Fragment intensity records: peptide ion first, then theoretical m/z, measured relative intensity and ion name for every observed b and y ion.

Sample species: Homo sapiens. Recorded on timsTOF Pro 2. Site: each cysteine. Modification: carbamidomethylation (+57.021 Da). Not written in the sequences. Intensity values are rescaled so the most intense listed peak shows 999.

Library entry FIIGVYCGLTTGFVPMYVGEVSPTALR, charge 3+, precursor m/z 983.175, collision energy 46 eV
710.369 [999] <y13++> | 929.505 [667] <y9> | 1191.637 [416] <y11> | 644.373 [401] <y6> | 1028.573 [368] <y10> | 557.341 [342] <y5> | 596.322 [317] <y11++> | 288.203 [312] <y2>
1282.650 [284] <b12> | 872.484 [274] <y8> | 436.745 [249] <y8++> | 1128.064 [238] <y21++> | 1209.595 [238] <y22++> | 431.265 [213] <b4> | 910.449 [203] <b8> | 261.160 [200] <b2>
1225.629 [200] <b11> | 1419.730 [183] <y13> | 759.903 [172] <y14++> | 530.334 [170] <b5> | 912.472 [165] <y17++> | 1023.533 [155] <b9> | 1124.581 [132] <b10> | 743.441 [122] <y7>
693.397 [119] <b6> | 1528.787 [107] <b14> | 1518.798 [63] <y14> | 1429.718 [56] <b13>

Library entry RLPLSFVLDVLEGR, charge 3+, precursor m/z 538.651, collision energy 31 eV
567.361 [999] <b5> | 801.446 [956] <y7> | 270.192 [775] <b2> | 474.267 [680] <y4> | 813.498 [680] <b7> | 714.430 [603] <b6> | 688.362 [491] <y6> | 573.336 [482] <y5>
900.515 [276] <y8>

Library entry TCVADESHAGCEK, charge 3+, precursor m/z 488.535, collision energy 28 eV
601.759 [999] <y11++> | 552.225 [800] <y10++> | 459.193 [746] <y8++> | 262.086 [542] <b2> | 351.155 [542] <y6++> | 516.706 [475] <y9++> | 788.336 [425] <y7> | 564.245 [407] <y5>
917.378 [389] <y8> | 432.191 [280] <b4> | 436.186 [267] <y3> | 361.154 [244] <b3> | 493.208 [240] <y4> | 1032.405 [212] <y9> | 701.304 [185] <y6>

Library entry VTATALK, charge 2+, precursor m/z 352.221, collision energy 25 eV
272.160 [999] <b3> | 331.234 [757] <y3> | 373.208 [428] <b4> | 503.319 [371] <y5> | 444.245 [357] <b5> | 432.282 [350] <y4> | 604.366 [328] <y6>

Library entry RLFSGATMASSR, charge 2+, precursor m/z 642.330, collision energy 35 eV
1127.551 [999] <y11> | 733.399 [954] <b7> | 780.367 [954] <y8> | 1109.541 [954] <b11> | 1014.467 [595] <y10> | 867.399 [528] <y9> | 1022.509 [303] <b10>

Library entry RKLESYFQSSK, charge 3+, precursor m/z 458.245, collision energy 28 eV
199.647 [999] <b3++> | 846.399 [717] <y7> | 526.780 [664] <b8++> | 596.304 [651] <y5> | 777.425 [552] <b6> | 759.367 [467] <y6> | 449.235 [414] <y4> | 975.442 [401] <y8>
614.362 [381] <b5> | 924.494 [329] <b7> | 527.330 [210] <b4>

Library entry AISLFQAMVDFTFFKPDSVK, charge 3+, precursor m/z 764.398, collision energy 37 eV
1054.032 [999] <y18++> | 953.974 [691] <y16++> | 780.892 [521] <y13++> | 880.440 [436] <y15++> | 1076.544 [409] <b10> | 272.160 [404] <b3> | 967.525 [404] <y8> | 545.293 [361] <y5>
816.411 [345] <y14++> | 922.476 [335] <b16++> | 1330.668 [335] <y11> | 820.456 [287] <y7> | 1215.641 [266] <y10> | 448.240 [207] <y4> | 385.245 [165] <b4> | 715.372 [106] <y12++>

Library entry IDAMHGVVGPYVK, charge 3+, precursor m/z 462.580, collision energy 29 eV
818.477 [999] <y8> | 478.272 [987] <y9++> | 579.310 [901] <y11++> | 563.319 [770] <y5> | 724.345 [463] <b7> | 761.456 [430] <y7> | 636.824 [410] <y12++> | 409.245 [401] <y3>
543.792 [315] <y10++> | 823.413 [303] <b8> | 662.387 [295] <y6> | 955.536 [295] <y9> | 300.155 [291] <b3> | 1086.576 [282] <y10> | 625.276 [262] <b6> | 880.435 [246] <b9>
506.297 [221] <y4>

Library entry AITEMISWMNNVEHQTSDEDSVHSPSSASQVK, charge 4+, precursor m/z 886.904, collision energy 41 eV
286.176 [999] <b3> | 1044.462 [970] <b18++> | 1077.980 [911] <y20++> | 415.219 [872] <b4> | 514.262 [705] <y10++> | 546.259 [696] <b5> | 803.426 [637] <y8> | 1307.078 [627] <y24++>
659.343 [558] <b6> | 1013.459 [519] <y19++> | 746.375 [343] <b7> | 890.458 [294] <y9> | 729.347 [88] <y14++>